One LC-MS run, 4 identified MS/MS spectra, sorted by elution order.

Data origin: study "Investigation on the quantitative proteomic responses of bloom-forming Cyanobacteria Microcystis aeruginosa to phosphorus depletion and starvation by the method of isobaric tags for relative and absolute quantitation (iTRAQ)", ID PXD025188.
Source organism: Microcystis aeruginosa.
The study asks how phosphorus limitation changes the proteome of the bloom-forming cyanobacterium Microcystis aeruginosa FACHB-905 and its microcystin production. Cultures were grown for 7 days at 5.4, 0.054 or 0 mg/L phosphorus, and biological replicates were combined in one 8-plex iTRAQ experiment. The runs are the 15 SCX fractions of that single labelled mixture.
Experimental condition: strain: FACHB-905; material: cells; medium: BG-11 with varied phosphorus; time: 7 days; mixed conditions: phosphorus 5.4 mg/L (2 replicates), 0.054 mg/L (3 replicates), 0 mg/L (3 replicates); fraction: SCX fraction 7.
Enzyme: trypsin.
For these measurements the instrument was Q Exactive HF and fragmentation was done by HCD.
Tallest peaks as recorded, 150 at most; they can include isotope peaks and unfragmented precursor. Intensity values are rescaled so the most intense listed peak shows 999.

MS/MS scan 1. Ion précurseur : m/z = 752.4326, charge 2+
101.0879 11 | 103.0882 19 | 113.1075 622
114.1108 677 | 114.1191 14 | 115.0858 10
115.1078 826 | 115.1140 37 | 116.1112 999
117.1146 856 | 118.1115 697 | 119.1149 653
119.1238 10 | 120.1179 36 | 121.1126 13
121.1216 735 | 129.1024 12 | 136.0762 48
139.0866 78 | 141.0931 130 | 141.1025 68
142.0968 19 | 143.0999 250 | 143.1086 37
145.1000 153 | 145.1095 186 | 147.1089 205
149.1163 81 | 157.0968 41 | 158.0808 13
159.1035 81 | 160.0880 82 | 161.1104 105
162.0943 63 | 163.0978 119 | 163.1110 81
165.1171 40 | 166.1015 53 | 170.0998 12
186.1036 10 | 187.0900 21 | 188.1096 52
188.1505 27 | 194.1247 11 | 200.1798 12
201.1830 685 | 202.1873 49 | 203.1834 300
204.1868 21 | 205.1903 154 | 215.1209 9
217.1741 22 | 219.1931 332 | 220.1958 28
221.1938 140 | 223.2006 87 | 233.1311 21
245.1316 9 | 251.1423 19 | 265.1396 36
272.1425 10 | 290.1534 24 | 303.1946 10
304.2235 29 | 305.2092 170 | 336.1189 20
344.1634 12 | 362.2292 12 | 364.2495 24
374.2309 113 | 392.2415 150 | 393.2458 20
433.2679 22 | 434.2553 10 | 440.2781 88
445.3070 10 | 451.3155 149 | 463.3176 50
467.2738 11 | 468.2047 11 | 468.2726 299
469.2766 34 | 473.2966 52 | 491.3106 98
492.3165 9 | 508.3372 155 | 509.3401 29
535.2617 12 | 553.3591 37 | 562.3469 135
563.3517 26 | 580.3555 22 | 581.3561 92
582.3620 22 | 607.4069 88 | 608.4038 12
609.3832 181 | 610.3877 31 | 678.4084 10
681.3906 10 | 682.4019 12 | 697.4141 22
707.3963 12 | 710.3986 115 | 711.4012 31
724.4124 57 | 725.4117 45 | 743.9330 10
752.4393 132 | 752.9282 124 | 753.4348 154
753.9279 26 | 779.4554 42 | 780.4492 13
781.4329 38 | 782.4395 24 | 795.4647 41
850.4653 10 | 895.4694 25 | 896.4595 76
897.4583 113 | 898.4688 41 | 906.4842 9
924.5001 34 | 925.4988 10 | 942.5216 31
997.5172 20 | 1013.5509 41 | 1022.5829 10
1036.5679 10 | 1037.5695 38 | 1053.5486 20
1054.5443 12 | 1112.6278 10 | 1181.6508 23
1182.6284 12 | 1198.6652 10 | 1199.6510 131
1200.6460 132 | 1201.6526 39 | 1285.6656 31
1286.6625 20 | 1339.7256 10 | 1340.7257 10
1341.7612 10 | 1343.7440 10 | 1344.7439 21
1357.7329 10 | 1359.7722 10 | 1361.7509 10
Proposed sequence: [iTRAQ8plex]-YIEANTGK[iTRAQ8plex] 0.99
Fragment assignments:
| m/z | ion |
|---|---|
| 113.11 | reporter ion |
| 114.11 | reporter ion |
| 114.12 | reporter ion |
| 115.11 | reporter ion |
| 115.11 | reporter ion |
| 116.11 | reporter ion |
| 117.11 | reporter ion |
| 118.11 | reporter ion |
| 119.11 | reporter ion |
| 120.12 | reporter ion |
| 121.11 | reporter ion |
| 121.12 | reporter ion |
| 136.08 | imm(Y) |
| 305.21 | tag ion |
| 440.28 | a1 |
| 451.32 | y1 |
| 468.27 | b1 |
| 469.28 | b1 isotope |
| 491.31 | y2-NH3 |
| 492.32 | y2-NH3 isotope |
| 508.34 | y2 |
| 509.34 | y2 isotope |
| 553.36 | a2 |
| 581.36 | b2 |
| 582.36 | b2 isotope |
| 609.38 | y3 |
| 610.39 | y3 isotope |
| 682.40 | a3 |
| 710.40 | b3 |
| 711.40 | b3 isotope |
| 753.43 | a4 |
| 781.43 | b4 |
| 782.44 | b4 isotope |
| 895.47 | b5 |
| 906.48 | y6-NH3 |
| 1053.55 | b7 |
| 1054.54 | b7 isotope |

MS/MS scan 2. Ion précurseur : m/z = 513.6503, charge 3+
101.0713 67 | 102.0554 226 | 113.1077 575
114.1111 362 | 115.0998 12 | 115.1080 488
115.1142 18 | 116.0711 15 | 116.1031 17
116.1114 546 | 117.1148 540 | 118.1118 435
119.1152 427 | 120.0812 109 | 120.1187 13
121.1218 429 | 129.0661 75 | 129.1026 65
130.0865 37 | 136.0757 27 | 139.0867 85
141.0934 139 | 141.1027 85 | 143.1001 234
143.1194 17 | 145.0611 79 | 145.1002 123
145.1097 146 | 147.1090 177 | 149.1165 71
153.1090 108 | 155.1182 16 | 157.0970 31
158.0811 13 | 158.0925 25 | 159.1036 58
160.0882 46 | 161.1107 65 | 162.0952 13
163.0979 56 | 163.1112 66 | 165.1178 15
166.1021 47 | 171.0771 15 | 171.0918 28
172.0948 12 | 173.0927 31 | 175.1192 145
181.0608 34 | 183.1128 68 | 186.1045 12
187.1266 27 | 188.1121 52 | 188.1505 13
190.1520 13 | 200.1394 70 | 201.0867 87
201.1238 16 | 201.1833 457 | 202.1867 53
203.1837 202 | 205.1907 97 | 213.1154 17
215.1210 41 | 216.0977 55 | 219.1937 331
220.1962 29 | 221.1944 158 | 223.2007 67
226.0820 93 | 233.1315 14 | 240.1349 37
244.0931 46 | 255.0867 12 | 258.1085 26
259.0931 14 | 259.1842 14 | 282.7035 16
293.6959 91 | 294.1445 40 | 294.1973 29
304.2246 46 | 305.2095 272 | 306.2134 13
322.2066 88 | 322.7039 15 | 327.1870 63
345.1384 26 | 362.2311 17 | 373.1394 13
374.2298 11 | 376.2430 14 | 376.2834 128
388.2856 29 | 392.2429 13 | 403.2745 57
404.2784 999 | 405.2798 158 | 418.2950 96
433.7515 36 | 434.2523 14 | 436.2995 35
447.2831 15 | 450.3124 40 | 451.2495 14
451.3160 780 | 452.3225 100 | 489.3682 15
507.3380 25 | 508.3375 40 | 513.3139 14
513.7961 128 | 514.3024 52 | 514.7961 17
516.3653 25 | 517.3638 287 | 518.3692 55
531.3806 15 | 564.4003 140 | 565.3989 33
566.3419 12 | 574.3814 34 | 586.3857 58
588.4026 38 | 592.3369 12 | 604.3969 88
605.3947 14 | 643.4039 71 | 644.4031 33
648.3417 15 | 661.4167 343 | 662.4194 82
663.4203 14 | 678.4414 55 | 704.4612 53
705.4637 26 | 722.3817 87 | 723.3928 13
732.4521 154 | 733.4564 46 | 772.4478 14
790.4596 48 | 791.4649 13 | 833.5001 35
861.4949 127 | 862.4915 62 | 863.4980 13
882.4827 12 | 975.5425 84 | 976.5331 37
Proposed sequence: [iTRAQ8plex]-VISGAENLK[iTRAQ8plex] 0.99
Fragment assignments:
| m/z | ion |
|---|---|
| 102.06 | imm(E) |
| 113.11 | reporter ion |
| 114.11 | reporter ion |
| 115.11 | reporter ion |
| 115.11 | reporter ion |
| 116.10 | reporter ion |
| 116.11 | reporter ion |
| 117.11 | reporter ion |
| 118.11 | reporter ion |
| 119.12 | reporter ion |
| 120.12 | reporter ion |
| 121.12 | reporter ion |
| 216.10 | internal SGA |
| 258.11 | internal GAE |
| 282.70 | y2^2+ |
| 305.21 | tag ion |
| 306.21 | tag ion isotope |
| 345.14 | internal SGAE |
| 376.28 | a1 |
| 404.28 | b1 |
| 405.28 | b1 isotope |
| 451.32 | y1 |
| 452.32 | y1 isotope |
| 489.37 | a2 |
| 517.36 | b2 |
| 518.37 | b2 isotope |
| 564.40 | y2 |
| 565.40 | y2 isotope |
| 586.39 | b3-H2O |
| 604.40 | b3 |
| 605.39 | b3 isotope |
| 643.40 | b4-H2O |
| 644.40 | b4-H2O isotope |
| 661.42 | b4 |
| 662.42 | b4 isotope |
| 663.42 | b4 2nd isotope |
| 678.44 | y3 |
| 704.46 | a5 |
| 705.46 | a5 isotope |
| 732.45 | b5 |
| 733.46 | b5 isotope |
| 790.46 | y4-NH3 |
| 791.46 | y4-NH3 isotope |
| 833.50 | a6 |
| 861.49 | b6 |
| 862.49 | b6 isotope |
| 863.50 | b6 2nd isotope |
| 975.54 | b7 |

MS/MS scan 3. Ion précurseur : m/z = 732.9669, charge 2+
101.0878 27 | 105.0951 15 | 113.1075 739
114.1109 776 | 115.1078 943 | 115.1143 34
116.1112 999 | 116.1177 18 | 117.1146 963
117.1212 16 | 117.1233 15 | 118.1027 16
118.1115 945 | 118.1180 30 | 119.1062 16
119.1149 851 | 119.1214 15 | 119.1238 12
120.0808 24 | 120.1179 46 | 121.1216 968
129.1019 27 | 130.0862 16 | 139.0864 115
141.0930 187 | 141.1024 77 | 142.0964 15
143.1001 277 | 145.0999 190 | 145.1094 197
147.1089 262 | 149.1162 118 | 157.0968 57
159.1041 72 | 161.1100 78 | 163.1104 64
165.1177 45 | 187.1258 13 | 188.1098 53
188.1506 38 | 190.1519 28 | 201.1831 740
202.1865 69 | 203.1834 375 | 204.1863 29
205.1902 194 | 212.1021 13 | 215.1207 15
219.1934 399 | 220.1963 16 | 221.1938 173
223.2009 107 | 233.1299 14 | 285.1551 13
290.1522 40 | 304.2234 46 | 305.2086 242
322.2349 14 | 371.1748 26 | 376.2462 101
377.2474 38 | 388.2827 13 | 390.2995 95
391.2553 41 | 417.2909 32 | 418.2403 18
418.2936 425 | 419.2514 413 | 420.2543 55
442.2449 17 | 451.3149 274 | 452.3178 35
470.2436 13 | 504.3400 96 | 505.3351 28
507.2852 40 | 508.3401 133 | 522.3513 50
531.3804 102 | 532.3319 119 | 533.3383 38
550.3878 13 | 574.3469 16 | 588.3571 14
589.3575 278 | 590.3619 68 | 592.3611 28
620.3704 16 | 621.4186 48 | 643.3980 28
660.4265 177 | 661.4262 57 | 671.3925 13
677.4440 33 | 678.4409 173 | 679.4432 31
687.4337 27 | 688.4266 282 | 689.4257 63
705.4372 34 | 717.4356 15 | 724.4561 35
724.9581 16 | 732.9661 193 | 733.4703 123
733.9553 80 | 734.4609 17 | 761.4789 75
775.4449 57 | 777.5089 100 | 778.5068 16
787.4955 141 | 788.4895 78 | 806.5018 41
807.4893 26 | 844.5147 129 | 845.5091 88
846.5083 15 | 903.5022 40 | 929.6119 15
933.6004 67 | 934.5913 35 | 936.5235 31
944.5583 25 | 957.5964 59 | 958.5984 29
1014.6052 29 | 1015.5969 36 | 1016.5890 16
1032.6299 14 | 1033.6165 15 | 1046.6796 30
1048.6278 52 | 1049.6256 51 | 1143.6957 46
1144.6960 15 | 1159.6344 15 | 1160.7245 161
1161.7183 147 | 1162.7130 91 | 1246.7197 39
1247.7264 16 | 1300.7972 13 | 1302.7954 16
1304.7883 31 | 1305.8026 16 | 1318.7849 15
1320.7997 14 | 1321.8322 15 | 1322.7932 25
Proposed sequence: [iTRAQ8plex]-NLGVVGLGK[iTRAQ8plex] 0.99
Fragment assignments:
| m/z | ion |
|---|---|
| 113.11 | reporter ion |
| 114.11 | reporter ion |
| 115.11 | reporter ion |
| 115.11 | reporter ion |
| 116.11 | reporter ion |
| 116.12 | reporter ion |
| 117.11 | reporter ion |
| 117.12 | reporter ion |
| 118.10 | reporter ion |
| 118.11 | reporter ion |
| 118.12 | reporter ion |
| 119.11 | reporter ion |
| 119.11 | reporter ion |
| 119.12 | reporter ion |
| 120.12 | reporter ion |
| 121.12 | reporter ion |
| 305.21 | tag ion |
| 391.26 | a1 |
| 419.25 | b1 |
| 420.25 | b1 isotope |
| 451.31 | y1 |
| 452.32 | y1 isotope |
| 504.34 | a2 |
| 508.34 | y2 |
| 532.33 | b2 |
| 533.34 | b2 isotope |
| 589.36 | b3 |
| 590.36 | b3 isotope |
| 621.42 | y3 |
| 660.43 | y4-H2O |
| 661.43 | y4-H2O isotope |
| 671.39 | b4-NH3 |
| 678.44 | y4 |
| 679.44 | y4 isotope |
| 688.43 | b4 |
| 689.43 | b4 isotope |
| 724.46 | precursor-NH3^2+ |
| 724.96 | precursor-NH3^2+ isotope |
| 732.97 | precursor^2+ |
| 733.47 | precursor^2+ isotope |
| 777.51 | y5 |
| 778.51 | y5 isotope |
| 787.50 | b5 |
| 844.51 | b6 |
| 933.60 | y7 |
| 957.60 | b7 |
| 958.60 | b7 isotope |
| 1014.61 | b8 |
| 1046.68 | y8 |

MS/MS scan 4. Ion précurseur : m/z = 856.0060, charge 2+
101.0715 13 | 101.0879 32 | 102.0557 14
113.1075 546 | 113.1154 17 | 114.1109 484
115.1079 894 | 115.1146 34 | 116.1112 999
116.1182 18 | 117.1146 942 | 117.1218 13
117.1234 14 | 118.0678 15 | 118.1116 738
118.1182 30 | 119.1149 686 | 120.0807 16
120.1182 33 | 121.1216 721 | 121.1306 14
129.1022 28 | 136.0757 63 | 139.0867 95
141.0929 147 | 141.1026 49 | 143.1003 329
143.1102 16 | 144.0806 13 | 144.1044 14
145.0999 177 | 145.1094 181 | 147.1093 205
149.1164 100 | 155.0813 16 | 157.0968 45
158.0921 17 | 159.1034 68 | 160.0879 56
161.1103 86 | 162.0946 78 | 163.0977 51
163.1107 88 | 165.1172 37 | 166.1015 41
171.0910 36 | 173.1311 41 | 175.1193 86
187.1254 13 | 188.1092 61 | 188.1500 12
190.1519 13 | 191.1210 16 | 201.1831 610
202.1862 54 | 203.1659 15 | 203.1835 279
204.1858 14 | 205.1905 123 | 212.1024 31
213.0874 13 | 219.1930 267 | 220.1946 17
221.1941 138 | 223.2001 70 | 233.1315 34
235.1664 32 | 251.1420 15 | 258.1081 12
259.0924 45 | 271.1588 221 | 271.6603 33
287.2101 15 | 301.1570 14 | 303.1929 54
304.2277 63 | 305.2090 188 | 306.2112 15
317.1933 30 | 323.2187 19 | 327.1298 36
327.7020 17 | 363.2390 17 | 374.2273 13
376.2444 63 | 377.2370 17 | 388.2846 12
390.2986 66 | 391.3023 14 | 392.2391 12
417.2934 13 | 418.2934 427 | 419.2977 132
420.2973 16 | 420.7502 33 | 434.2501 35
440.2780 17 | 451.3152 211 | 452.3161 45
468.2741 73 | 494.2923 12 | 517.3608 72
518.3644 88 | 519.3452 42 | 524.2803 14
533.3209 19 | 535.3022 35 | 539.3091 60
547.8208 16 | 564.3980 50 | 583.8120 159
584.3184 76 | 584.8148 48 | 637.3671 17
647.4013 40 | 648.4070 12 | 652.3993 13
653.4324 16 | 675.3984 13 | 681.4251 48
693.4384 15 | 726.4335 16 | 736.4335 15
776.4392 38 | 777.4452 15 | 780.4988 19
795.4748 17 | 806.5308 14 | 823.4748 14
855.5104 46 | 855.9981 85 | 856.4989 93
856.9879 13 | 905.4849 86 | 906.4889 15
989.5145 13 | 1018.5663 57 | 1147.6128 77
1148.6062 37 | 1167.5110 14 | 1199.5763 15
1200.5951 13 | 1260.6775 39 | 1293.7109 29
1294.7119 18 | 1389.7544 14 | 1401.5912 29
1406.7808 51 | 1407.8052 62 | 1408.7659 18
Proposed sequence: [iTRAQ8plex]-ITQEELELK[iTRAQ8plex] 0.99
Fragment assignments:
| m/z | ion |
|---|---|
| 101.07 | imm(Q) |
| 102.06 | imm(E) |
| 113.11 | reporter ion |
| 113.12 | reporter ion |
| 114.11 | reporter ion |
| 115.11 | reporter ion |
| 115.11 | reporter ion |
| 116.11 | reporter ion |
| 116.12 | reporter ion |
| 117.11 | reporter ion |
| 117.12 | reporter ion |
| 118.11 | reporter ion |
| 118.12 | reporter ion |
| 119.11 | reporter ion |
| 120.12 | reporter ion |
| 121.12 | reporter ion |
| 305.21 | tag ion |
| 306.21 | tag ion isotope |
| 390.30 | a1 |
| 391.30 | a1 isotope |
| 418.29 | b1 |
| 419.30 | b1 isotope |
| 420.30 | b1 2nd isotope |
| 451.32 | y1 |
| 452.32 | y1 isotope |
| 519.35 | b2 |
| 564.40 | y2 |
| 647.40 | b3 |
| 648.41 | b3 isotope |
| 693.44 | y3 |
| 776.44 | b4 |
| 777.45 | b4 isotope |
| 806.53 | y4 |
| 856.00 | precursor^2+ |
| 856.50 | precursor^2+ isotope |
| 905.48 | b5 |
| 906.49 | b5 isotope |
| 1018.57 | b6 |
| 1147.61 | b7 |
| 1148.61 | b7 isotope |
| 1260.68 | b8 |
| 1293.71 | y8 |
| 1294.71 | y8 isotope |